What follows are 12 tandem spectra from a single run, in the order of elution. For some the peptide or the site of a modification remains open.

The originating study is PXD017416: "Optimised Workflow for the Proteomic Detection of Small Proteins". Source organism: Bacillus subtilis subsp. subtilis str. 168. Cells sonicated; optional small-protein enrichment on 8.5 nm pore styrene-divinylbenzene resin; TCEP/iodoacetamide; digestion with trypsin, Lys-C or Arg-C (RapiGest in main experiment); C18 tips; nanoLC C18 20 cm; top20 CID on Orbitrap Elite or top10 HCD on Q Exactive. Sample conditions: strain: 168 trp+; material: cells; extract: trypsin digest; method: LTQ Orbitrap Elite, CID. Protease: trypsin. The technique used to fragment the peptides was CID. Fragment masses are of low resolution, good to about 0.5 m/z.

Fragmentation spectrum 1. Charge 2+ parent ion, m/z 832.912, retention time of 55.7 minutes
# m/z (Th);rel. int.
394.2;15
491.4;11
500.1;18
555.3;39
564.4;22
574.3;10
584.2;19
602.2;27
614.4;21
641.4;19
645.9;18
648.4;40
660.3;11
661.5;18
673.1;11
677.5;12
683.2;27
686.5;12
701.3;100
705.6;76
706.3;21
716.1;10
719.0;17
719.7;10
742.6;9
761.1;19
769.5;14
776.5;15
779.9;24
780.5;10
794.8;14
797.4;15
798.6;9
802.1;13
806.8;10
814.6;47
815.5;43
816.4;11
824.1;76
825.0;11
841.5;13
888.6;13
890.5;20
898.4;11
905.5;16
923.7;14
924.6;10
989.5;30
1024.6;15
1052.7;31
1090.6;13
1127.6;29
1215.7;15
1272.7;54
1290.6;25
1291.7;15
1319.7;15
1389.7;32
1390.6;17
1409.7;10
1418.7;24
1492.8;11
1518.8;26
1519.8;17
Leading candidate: [+26.0157]-VEDRDTVGTQYVEK
Certainty: 50%
Measured neutral mass: 1663.809 Da
Peak labels: 564.4 [b10^2+]; 641.4 [b5]; 648.4 [y11^2+ or y5-H2O]; 824.1 [parent-H2O^2+]; 841.5 [b7]; 898.4 [b8]; 905.5 [y8-H2O]; 1024.6 [y9]; 1127.6 [b10]; 1272.7 [b11-H2O]; 1290.6 [b11]; 1291.7 [b11 iso1]; 1389.7 [b12]; 1390.6 [b12 iso1]; 1518.8 [b13]; 1519.8 [b13 iso1]

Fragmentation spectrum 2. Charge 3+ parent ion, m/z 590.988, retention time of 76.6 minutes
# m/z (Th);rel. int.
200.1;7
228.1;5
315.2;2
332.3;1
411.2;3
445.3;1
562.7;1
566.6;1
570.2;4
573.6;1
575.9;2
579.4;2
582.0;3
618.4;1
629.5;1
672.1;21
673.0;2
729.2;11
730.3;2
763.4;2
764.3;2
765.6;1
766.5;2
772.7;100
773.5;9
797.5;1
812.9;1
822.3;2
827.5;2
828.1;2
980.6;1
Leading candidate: [+57.0215]-AVSNPDRPFTAIIGGAK
Certainty: 85%
Measured neutral mass: 1769.942 Da
Peak labels: 228.1 [b2]; 411.2 [b4-H2O]; 672.1 [y13^2+]; 729.2 [y14^2+]; 772.7 [y15^2+]

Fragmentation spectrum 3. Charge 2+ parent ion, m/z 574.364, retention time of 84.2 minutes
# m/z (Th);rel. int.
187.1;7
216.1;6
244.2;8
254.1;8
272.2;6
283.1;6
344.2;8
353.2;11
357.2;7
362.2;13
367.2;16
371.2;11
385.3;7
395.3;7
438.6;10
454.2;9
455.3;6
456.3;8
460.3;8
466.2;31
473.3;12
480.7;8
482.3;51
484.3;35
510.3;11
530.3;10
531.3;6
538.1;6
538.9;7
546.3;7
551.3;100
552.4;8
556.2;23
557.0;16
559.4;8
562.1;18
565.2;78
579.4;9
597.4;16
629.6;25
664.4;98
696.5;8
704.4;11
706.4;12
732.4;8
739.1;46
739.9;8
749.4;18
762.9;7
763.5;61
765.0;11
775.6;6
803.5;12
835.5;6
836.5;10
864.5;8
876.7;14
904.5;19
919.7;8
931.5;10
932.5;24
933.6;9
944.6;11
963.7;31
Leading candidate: ALSLVLPH[+57.0215]LK
Certainty: 60%
Other contenders: ALSLVLPHLK[+57.0215], 10%
Measured neutral mass: 1146.713 Da
Peak labels, assuming the first: 244.2 [a3]; 254.1 [b3-H2O]; 272.2 [b3]; 357.2 [a4]; 367.2 [b4-H2O]; 385.3 [b4]; 454.2 [y3]; 456.3 [a5]; 466.2 [b5-H2O]; 482.3 [y8^2+]; 484.3 [b5]; 538.9 [y9^2+]; 551.3 [y4]; 552.4 [y4 iso1]; 565.2 [parent-H2O^2+]; 579.4 [b6-H2O]; 597.4 [b6]; 664.4 [y5]; 763.5 [y6]; 876.7 [y7]; 963.7 [y8]

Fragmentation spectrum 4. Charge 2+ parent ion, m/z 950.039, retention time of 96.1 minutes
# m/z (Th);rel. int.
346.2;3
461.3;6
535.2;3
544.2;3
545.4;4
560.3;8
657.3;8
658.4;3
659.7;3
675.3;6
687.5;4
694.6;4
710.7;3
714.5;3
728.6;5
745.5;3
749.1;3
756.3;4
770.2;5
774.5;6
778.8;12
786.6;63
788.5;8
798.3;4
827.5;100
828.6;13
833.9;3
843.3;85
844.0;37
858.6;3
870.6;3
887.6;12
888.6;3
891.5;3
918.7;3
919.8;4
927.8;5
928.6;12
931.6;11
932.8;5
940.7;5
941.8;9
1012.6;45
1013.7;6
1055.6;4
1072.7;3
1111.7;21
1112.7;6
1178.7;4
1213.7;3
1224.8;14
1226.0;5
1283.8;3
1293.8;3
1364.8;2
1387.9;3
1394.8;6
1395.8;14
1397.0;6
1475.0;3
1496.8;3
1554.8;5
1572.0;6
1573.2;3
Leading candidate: VDIPSYLVK[+57.0215]PGQTIGVR
Certainty: 90%
Measured neutral mass: 1898.063 Da
Peak labels: 545.4 [y5]; 657.3 [b6-H2O]; 658.4 [b6-H2O iso1]; 675.3 [b6]; 694.6 [y12^2+]; 786.6 [y14^2+]; 788.5 [b7]; 827.5 [y8]; 828.6 [y8 iso1]; 843.3 [y15^2+]; 887.6 [b8]; 888.6 [b8 iso1]; 941.8 [parent-NH3^2+]; 1012.6 [y9]; 1013.7 [y9 iso1]; 1055.6 [b9-NH3]; 1072.7 [b9]; 1111.7 [y10]; 1112.7 [y10 iso1]; 1224.8 [y11]; 1226.0 [y11 iso1]; 1387.9 [y12]; 1475.0 [y13]; 1554.8 [y14-NH3]; 1572.0 [y14]; 1573.2 [y14 iso1]

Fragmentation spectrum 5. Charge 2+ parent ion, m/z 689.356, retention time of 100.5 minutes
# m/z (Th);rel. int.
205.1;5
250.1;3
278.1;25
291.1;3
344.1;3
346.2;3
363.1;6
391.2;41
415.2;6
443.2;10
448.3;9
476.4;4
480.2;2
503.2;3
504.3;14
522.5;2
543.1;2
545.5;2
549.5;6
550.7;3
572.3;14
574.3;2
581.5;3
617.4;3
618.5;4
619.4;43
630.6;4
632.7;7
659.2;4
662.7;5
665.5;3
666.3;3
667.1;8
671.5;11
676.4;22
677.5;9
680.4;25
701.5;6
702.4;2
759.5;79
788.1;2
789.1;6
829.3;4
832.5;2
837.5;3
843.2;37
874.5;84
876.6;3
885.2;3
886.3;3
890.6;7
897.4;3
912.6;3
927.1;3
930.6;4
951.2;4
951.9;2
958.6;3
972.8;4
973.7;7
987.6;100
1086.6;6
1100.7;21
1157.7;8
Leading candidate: [+57.0215]-YGIIDPLTSEGR
Certainty: 90%
Measured neutral mass: 1376.697 Da
Peak labels: 278.1 [b2]; 391.2 [b3]; 448.3 [y4]; 476.4 [a4]; 504.3 [b4]; 549.5 [y5]; 619.4 [b5]; 680.4 [parent-H2O^2+]; 759.5 [y7]; 874.5 [y8]; 912.6 [b8-H2O]; 930.6 [b8]; 987.6 [y9]; 1100.7 [y10]; 1157.7 [y11]

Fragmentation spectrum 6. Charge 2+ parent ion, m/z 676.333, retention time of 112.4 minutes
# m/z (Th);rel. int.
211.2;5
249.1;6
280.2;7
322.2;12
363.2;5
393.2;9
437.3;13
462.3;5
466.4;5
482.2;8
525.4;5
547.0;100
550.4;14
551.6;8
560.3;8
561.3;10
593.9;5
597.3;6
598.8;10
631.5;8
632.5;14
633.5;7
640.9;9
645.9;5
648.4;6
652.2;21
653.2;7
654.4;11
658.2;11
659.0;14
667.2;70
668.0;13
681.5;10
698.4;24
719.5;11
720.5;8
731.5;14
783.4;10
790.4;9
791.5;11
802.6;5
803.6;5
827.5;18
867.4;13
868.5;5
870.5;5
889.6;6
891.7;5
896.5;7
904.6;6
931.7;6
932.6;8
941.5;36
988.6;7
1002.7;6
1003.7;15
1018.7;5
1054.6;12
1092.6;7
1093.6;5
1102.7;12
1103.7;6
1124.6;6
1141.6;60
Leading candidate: [+26.0157]-ALSLNETDGFMK
Certainty: 55%
Measured neutral mass: 1350.651 Da
Peak labels: 211.2 [b2]; 280.2 [b3-H2O]; 393.2 [b4-H2O]; 482.2 [y4]; 525.4 [b5]; 597.3 [y5]; 654.4 [b6]; 667.2 [parent-H2O^2+]; 698.4 [y6]; 827.5 [y7]; 870.5 [b8]; 941.5 [y8]; 1054.6 [y9]; 1124.6 [y10-NH3]; 1141.6 [y10]

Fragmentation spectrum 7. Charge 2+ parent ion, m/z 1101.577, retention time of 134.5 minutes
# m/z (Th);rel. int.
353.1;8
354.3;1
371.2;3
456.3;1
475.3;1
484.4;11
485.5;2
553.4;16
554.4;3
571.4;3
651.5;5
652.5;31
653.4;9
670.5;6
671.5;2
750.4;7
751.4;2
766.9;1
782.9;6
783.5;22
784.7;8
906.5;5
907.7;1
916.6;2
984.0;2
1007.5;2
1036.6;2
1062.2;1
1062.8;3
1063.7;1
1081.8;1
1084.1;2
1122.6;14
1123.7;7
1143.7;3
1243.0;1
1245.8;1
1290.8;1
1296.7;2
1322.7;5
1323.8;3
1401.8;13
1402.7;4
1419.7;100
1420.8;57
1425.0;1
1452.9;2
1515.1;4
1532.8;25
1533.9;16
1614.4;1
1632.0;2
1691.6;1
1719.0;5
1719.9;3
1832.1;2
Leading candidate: [+57.0215]-VTIISVIPSIDTGVC[+57.0215]DAQTR
Certainty: 65%
Measured neutral mass: 2201.139 Da
Peak labels: 353.1 [b3-H2O]; 354.3 [b3-H2O iso1]; 371.2 [b3]; 475.3 [y4]; 484.4 [b4]; 485.5 [b4 iso1]; 553.4 [b5-H2O]; 554.4 [b5-H2O iso1]; 571.4 [b5]; 652.5 [b6-H2O]; 653.4 [b6-H2O iso1]; 670.5 [b6]; 671.5 [b6 iso1]; 750.4 [y6]; 751.4 [y6 iso1]; 783.5 [b7]; 784.7 [b7 iso1]; 906.5 [y8]; 907.7 [y8 iso1]; 1007.5 [y9]; 1062.8 [b10-H2O]; 1063.7 [b10-H2O iso1]; 1122.6 [y10]; 1123.7 [y10 iso1]; 1296.7 [b12]; 1322.7 [y12]; 1323.8 [y12 iso1]; 1401.8 [y13-H2O]; 1419.7 [y13]; 1420.8 [y13 iso1]; 1452.9 [b14]; 1532.8 [y14]; 1533.9 [y14 iso1]; 1719.0 [y16]; 1719.9 [y16 iso1]; 1832.1 [y17]

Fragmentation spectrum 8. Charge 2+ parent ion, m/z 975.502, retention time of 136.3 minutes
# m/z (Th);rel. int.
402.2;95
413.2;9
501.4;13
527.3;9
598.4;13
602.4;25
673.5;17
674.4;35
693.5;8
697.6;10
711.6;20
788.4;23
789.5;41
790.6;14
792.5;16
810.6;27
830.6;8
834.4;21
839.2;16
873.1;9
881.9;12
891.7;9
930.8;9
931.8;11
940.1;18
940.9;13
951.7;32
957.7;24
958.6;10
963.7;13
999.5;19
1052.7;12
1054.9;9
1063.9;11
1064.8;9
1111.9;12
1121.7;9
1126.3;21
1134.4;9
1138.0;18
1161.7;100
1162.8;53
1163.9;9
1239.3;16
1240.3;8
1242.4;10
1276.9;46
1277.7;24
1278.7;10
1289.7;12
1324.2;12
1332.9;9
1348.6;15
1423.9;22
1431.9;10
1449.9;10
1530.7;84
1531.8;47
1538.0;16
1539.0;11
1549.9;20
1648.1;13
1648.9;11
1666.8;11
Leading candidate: [+57.0215]-ILENFDPIYDATVVQR
Certainty: 75%
Measured neutral mass: 1948.989 Da
Peak labels: 402.2 [y3]; 413.2 [b3]; 501.4 [y4]; 527.3 [b4]; 602.4 [y5]; 673.5 [y6]; 674.4 [b5]; 788.4 [y7]; 789.5 [b6]; 790.6 [b6 iso1]; 951.7 [y8]; 999.5 [b8]; 1161.7 [y10]; 1162.8 [y10 iso1]; 1276.9 [y11]; 1348.6 [b11]; 1423.9 [y12]; 1431.9 [b12-H2O]; 1449.9 [b12]; 1530.7 [b13-H2O]; 1531.8 [b13-H2O iso1]; 1538.0 [y13]; 1539.0 [y13 iso1]; 1648.1 [b14]; 1648.9 [b14 iso1]; 1666.8 [y14]

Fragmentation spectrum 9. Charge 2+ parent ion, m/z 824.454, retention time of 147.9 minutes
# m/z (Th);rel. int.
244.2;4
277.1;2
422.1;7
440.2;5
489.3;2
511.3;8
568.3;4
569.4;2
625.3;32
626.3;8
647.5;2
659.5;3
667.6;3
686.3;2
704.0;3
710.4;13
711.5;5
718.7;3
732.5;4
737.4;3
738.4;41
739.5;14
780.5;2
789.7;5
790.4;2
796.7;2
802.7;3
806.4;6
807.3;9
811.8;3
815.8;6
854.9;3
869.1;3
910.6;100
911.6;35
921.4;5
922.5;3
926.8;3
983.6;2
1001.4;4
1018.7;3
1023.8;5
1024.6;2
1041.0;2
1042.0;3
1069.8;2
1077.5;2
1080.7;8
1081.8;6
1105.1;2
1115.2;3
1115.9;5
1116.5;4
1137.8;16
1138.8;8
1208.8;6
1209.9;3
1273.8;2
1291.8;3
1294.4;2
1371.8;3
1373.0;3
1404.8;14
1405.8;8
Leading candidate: [+26.0157]-YSYAGGIPLETLIPK
Certainty: 90%
Measured neutral mass: 1646.893 Da
Peak labels: 244.2 [y2]; 277.1 [b2]; 440.2 [b3]; 511.3 [b4]; 568.3 [b5]; 625.3 [b6]; 626.3 [b6 iso1]; 710.4 [a7]; 738.4 [b7]; 739.5 [b7 iso1]; 910.6 [y8]; 911.6 [y8 iso1]; 1023.8 [y9]; 1024.6 [y9 iso1]; 1077.5 [b10]; 1080.7 [y10]; 1081.8 [y10 iso1]; 1137.8 [y11]; 1138.8 [y11 iso1]; 1208.8 [y12]; 1209.9 [y12 iso1]; 1273.8 [b12-H2O]; 1291.8 [b12]; 1371.8 [y13]; 1404.8 [b13]; 1405.8 [b13 iso1]

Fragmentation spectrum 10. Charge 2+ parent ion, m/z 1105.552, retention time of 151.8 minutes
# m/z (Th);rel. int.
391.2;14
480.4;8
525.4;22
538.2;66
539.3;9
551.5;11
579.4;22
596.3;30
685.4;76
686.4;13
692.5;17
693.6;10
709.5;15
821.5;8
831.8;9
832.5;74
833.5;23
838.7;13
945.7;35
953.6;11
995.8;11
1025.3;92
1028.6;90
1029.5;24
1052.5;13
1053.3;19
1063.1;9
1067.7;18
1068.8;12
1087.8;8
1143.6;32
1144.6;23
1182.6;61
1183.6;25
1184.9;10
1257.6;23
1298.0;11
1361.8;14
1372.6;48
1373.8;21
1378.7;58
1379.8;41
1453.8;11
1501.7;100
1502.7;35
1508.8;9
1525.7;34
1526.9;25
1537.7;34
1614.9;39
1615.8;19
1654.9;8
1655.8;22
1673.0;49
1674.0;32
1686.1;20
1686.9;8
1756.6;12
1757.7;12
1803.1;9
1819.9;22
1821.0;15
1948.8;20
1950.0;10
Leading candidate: [+57.0215]-GLLLAAIEDNDPVFFFEDK
Certainty: 35%
Measured neutral mass: 2209.089 Da
Peak labels: 391.2 [y3]; 525.4 [b5]; 538.2 [y4]; 539.3 [y4 iso1]; 596.3 [b6]; 685.4 [y5]; 686.4 [y5 iso1]; 709.5 [b7]; 821.5 [b8-NH3]; 832.5 [y6]; 833.5 [y6 iso1]; 838.7 [b8]; 953.6 [b9]; 1028.6 [y8]; 1029.5 [y8 iso1]; 1067.7 [b10]; 1068.8 [b10 iso1]; 1143.6 [y9]; 1144.6 [y9 iso1]; 1182.6 [b11]; 1183.6 [b11 iso1]; 1257.6 [y10]; 1361.8 [b13-NH3]; 1372.6 [y11]; 1373.8 [y11 iso1]; 1378.7 [b13]; 1379.8 [b13 iso1]; 1501.7 [y12]; 1502.7 [y12 iso1]; 1508.8 [b14-NH3]; 1525.7 [b14]; 1526.9 [b14 iso1]; 1614.9 [y13]; 1615.8 [y13 iso1]; 1654.9 [b15-H2O]; 1655.8 [b15-NH3]; 1673.0 [b15]; 1674.0 [b15 iso1]; 1803.1 [b16-NH3]; 1819.9 [b16]; 1821.0 [b16 iso1]; 1948.8 [b17]

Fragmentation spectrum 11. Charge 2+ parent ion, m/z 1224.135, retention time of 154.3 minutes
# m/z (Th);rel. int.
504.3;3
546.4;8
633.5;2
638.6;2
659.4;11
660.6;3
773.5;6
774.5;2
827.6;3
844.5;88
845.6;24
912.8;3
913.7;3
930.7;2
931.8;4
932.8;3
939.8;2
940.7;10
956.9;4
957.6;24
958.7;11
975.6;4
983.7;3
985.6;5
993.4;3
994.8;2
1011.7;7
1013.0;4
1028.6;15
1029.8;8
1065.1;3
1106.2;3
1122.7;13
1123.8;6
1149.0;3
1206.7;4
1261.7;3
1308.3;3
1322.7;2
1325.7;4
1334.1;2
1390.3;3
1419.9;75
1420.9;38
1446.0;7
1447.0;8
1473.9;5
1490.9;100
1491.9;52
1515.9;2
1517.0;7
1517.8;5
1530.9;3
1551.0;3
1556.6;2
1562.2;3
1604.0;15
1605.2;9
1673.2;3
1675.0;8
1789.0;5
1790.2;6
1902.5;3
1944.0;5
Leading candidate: [+26.0157]-IYDQLNAIAPTVFAESLAGNWK
Certainty: 85%
Measured neutral mass: 2446.255 Da
Peak labels: 504.3 [y4]; 546.4 [b4]; 659.4 [b5]; 660.6 [b5 iso1]; 773.5 [b6]; 774.5 [b6 iso1]; 827.6 [b7-NH3]; 844.5 [b7]; 845.6 [b7 iso1]; 940.7 [b8-NH3]; 957.6 [b8]; 958.7 [b8 iso1]; 975.6 [y9]; 1011.7 [b9-NH3]; 1028.6 [b9]; 1029.8 [b9 iso1]; 1122.7 [y10]; 1123.8 [y10 iso1]; 1322.7 [y12]; 1325.7 [b12]; 1419.9 [y13]; 1420.9 [y13 iso1]; 1473.9 [y14-NH3]; 1490.9 [y14]; 1491.9 [y14 iso1]; 1515.9 [a14]; 1604.0 [y15]; 1605.2 [y15 iso1]; 1675.0 [y16]; 1789.0 [y17]

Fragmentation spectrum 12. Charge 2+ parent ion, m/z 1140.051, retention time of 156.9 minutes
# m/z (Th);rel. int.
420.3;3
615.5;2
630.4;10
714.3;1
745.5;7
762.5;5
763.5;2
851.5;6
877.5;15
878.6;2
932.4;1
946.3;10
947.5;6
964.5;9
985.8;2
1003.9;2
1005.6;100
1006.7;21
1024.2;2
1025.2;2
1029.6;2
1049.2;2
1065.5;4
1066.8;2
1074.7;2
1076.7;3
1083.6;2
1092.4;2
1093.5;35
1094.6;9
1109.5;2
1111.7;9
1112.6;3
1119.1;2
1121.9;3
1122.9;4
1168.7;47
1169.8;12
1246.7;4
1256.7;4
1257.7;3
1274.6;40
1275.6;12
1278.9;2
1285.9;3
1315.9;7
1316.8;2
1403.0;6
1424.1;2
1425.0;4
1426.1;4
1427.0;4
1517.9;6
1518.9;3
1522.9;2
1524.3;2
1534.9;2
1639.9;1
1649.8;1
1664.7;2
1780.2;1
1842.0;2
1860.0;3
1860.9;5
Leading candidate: [+26.0157]-VFINDFDSFYPYDPISVSK
Certainty: 85%
Measured neutral mass: 2278.087 Da
Peak labels: 420.3 [y4]; 615.5 [b5]; 630.4 [y6]; 762.5 [b6]; 763.5 [b6 iso1]; 877.5 [b7]; 878.6 [b7 iso1]; 964.5 [b8]; 1005.6 [y9]; 1006.7 [y9 iso1]; 1093.5 [b9-H2O]; 1111.7 [b9]; 1112.6 [b9 iso1]; 1168.7 [y10]; 1169.8 [y10 iso1]; 1246.7 [a10]; 1256.7 [b10-H2O]; 1274.6 [b10]; 1275.6 [b10 iso1]; 1315.9 [y11]; 1316.8 [y11 iso1]; 1649.8 [b13]; 1664.7 [y14]; 1860.0 [b15]